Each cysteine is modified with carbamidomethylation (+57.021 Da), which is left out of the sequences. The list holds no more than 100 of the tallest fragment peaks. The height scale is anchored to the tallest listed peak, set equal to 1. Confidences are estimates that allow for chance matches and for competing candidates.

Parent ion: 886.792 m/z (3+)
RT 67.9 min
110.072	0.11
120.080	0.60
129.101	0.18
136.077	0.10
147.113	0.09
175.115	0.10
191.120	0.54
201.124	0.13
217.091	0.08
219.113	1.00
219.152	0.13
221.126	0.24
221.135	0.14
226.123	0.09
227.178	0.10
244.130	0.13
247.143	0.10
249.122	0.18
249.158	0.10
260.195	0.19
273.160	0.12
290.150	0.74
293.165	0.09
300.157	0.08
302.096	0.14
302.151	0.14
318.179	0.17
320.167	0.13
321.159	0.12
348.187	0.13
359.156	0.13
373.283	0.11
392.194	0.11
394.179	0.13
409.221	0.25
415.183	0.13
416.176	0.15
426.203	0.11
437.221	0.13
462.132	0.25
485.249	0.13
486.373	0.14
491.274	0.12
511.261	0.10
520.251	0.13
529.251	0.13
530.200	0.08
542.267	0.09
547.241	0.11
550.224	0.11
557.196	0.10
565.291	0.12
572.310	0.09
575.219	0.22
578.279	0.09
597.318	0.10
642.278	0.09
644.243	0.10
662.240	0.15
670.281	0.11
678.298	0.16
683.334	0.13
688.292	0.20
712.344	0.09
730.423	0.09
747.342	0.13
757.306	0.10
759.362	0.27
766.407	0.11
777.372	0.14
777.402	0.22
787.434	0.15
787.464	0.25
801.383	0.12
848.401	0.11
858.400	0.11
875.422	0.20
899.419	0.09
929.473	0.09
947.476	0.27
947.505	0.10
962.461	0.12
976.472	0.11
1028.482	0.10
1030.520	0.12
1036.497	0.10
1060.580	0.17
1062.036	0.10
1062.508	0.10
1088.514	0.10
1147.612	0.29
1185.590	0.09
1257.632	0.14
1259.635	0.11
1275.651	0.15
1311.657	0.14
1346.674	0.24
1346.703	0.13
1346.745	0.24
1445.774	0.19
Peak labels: y(1)+ (147.113); y(2)+ (260.195); y(3)+ (373.283); y(4)+ (486.373); y(6)+ (730.423); y(7)+ (787.464); y(8)+ (947.476); y(9)+ (1060.580); y(10)+ (1147.612); y(11)+ (1275.651); y(12)+ (1346.703); y(13)+ (1445.774); y(14)++ (787.434); y(19)++ (1062.036); b(2)+ (219.113); b(3)+ (290.150); b(4)+ (437.221); y(1)-H2O+ (129.101); y(8)-H2O+ (929.473); y(10)-H2O++ (565.291); y(11)-H2O+ (1257.632); b(7)-H2O+ (766.407); b(13)-H2O++ (683.334); a(2)+ (191.120); int ADD (302.096); int DDK (359.156); int GEDL (415.183); int CGED (462.132); imm. F (120.080)
Ranked matches:
#1 AFAFVTFADDKVAQSLCGEDLIIK [0.99]
PTMs: only the fixed ones | Calculated mass: 2657.3411 Da | Bond coverage: 17 of 23 | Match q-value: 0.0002 | Taxon: Mus musculus | Measured neutral mass: 2657.354 Da | Residues the ladder does not order: A1-F2, T6-D10, E19-D20

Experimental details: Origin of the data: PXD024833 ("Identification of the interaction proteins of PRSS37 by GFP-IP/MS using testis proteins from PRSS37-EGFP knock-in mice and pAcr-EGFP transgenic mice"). Species of origin: Mus musculus. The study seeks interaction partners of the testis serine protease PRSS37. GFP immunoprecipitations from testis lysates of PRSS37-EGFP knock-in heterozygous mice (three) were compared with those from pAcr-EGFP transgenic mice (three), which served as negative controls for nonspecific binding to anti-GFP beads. The sample: material: testis; genotype: PRSS37-EGFP knock-in heterozygous; extract: anti-GFP immunoprecipitation. The proteins had been digested by trypsin. MS instrument: TripleTOF 5600.